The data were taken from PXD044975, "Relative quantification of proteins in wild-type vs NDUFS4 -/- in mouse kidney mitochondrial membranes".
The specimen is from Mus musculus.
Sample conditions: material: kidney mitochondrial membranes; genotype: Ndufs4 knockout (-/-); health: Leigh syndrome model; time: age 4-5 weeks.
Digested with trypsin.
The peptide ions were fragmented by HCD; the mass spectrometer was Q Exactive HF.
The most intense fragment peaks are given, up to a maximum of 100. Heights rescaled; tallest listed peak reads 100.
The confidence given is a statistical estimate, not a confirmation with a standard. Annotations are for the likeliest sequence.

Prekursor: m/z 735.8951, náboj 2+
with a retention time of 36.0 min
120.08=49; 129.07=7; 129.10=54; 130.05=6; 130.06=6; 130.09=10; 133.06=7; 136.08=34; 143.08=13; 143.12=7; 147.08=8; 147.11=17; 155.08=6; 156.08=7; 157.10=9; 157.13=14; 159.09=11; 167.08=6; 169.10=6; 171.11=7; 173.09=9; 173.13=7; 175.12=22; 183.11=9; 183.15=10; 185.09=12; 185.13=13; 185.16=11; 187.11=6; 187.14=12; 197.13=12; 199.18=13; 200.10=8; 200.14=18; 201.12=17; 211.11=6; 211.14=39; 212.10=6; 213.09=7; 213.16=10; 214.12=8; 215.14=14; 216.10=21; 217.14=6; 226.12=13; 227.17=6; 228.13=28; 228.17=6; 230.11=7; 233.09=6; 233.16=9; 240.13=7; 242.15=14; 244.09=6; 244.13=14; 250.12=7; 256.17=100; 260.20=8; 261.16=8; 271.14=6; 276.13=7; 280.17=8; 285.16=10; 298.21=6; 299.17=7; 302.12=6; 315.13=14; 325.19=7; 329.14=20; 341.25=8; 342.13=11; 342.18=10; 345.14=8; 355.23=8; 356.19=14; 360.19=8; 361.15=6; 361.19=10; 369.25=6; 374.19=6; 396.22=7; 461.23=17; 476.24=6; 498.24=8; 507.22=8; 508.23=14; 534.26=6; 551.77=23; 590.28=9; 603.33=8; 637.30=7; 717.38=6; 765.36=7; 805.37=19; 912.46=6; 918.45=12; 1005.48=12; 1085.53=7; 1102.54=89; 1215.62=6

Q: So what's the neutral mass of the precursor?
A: 1469.776 Da, which is the difference m/z − 1.00728 multiplied by 2.

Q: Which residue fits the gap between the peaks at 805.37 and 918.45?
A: Gap of 113.08 observed, consistent with residue mass 113.08 for leucine or isoleucine (L/I).

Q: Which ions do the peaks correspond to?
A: [(129.10, "y1-H2O"), (130.09, "y1-NH3"), (143.08, "b2"), (147.11, "y1"), (228.17, "a3"), (256.17, "b3"), (298.21, "internal-AIL"), (315.13, "internal-QEG"), (341.25, "a4"), (345.14, "internal-SQE"), (369.25, "b4"), (461.23, "y4"), (551.77, "y10++"), (590.28, "y5"), (805.37, "y7"), (918.45, "y8"), (1005.48, "y9"), (1102.54, "y10"), (1215.62, "y11")]

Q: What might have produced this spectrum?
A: AAILPSLSQEGQEK (confidence 0.99)

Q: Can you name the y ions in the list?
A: y1, y4, y5, y7, y8, y9, y10 and y11.

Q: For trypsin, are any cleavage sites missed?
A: No site was missed.

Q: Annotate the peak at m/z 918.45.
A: The peak at m/z 918.45 is the ion y8, which here means the last 8 residues (LSQEGQEK), charge 1+.

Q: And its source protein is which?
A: Regulator of microtubule dynamics protein 3 (Rmdn3, Q3UJU9), residues 76 to 89.